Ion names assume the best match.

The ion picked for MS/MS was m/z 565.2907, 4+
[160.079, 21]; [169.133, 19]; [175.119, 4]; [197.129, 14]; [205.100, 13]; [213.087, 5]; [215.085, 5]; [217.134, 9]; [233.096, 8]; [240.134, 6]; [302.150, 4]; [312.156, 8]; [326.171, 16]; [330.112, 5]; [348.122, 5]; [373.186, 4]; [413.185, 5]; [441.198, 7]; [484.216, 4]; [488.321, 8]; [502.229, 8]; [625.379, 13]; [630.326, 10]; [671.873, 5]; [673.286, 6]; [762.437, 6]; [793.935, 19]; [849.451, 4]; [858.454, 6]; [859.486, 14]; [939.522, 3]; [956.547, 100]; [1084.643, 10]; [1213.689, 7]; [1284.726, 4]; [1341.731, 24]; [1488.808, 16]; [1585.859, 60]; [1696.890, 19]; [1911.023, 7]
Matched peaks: 175.119 is y1 +R | 488.321 is y4 +TVL | 625.379 is y5 +H | 762.437 is y6 +H | 859.486 is y7 +P | 956.547 is y8 +P | 1084.643 is y9 +K | 1213.689 is y10 +E | 1284.726 is y11 +A | 1341.731 is y12 +G | 1488.808 is y13 +F | 1585.859 is y14 +P | 1911.023 is y17 +PVE | 233.096 is b2 +MT | 348.122 is b3 +D | 673.286 is b6 +PVE | 939.522 is y8-NH3 | 1696.890 is y15-H2O | 849.451 is y15-NH3++ | 215.085 is b2-H2O | 330.112 is b3-H2O | 205.100 is a2 | 169.133 is int(PV-CO) | 197.129 is int(PV) | 213.087 is int(DP) | 302.150 is int(PFG) | 312.156 is int(DPV) | 326.171 is int(PVE) | 373.186 is int(PFGA) | 441.198 is int(DPVE) | 502.229 is int(PFGAE) | 630.326 is int(PFGAEK)
Leading candidate: MTDPVEPFGAEKPPHHTVLR
Reliability: 0.99
Elemental formula: C101H156N28O29S; Calculated monoisotopic mass: 2257.1314 Da; Explained intensity: 85%; Backbone bonds with an ion: 14 of 19

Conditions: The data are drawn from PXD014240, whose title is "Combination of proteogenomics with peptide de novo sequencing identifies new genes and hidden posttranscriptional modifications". Source organism: Sordaria macrospora. Enzyme: trypsin.